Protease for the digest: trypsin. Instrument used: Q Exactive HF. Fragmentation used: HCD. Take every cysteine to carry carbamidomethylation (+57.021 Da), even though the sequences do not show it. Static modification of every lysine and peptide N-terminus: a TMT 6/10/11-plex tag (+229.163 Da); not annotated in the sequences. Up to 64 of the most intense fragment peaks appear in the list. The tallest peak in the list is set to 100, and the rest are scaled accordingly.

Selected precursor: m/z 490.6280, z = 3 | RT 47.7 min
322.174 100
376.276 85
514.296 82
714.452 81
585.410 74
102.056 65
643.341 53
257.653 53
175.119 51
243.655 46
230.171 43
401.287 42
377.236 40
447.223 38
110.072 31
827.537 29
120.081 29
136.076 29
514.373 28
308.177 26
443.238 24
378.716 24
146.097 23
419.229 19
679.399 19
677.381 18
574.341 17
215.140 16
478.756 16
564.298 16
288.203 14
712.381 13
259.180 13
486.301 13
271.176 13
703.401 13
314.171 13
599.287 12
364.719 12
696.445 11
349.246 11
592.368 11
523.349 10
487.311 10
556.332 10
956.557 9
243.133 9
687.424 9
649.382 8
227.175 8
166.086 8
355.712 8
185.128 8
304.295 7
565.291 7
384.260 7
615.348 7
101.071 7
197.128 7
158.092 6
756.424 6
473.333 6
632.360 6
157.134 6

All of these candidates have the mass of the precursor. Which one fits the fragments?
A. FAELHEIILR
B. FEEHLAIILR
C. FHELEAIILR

Candidate C.

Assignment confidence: 0.99
Peak identities:
  102.06 imm. E
  110.07 imm. H
  120.08 imm. F
  157.13 AI-CO internal
  158.09 y1-NH3
  175.12 y1
  185.13 AI internal
  215.14 EL-CO internal
  227.18 II internal
  230.17 tag ion
  243.13 EL internal
  257.65 b2^2
  271.18 y2-NH3
  288.20 y2
  314.17 LEA internal
  322.17 b3^2
  349.25 a1
  377.24 b1
  378.72 b4^2
  384.26 y3-NH3
  401.29 y3
  443.24 b5^2
  478.76 b6^2
  486.30 a2
  514.30 b2
  514.37 y4
  585.41 y5
  615.35 a3
  643.34 b3
  696.45 y6-H2O
  714.45 y6
  756.42 b4
  827.54 y7